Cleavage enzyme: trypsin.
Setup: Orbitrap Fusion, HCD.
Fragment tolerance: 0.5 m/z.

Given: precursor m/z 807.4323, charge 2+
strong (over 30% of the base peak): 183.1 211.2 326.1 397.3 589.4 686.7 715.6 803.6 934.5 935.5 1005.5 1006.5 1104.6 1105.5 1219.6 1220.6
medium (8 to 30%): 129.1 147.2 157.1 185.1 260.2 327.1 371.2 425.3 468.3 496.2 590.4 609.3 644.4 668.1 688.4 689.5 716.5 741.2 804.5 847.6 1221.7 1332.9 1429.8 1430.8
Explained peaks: 147.2 y1; 260.2 y2; 589.4 y5; 688.4 y6; 803.6 y7; 934.5 y8; 1005.5 y9; 1104.6 y10; 1219.6 y11; 1332.9 y12; 1429.8 y13; 715.6 y13²⁺; 185.1 b2; 609.3 b6; 129.1 y1-H2O; 371.2 y3-NH3; 157.1 a2; 590.4 y5 M+1; 804.5 y7 M+1; 1006.5 y9 M+1; 1430.8 y13 M+1
Putative peptide: AIPIDVAMDVSNQLK (prob. 99%)
Mods: none
Molecular formula: C70H120N18O23S
Calculated monoisotopic mass: 1612.8494 Da
Bonds covered: 11 of 14
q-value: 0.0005
Residues the ladder does not order: A1-I2, S11-Q13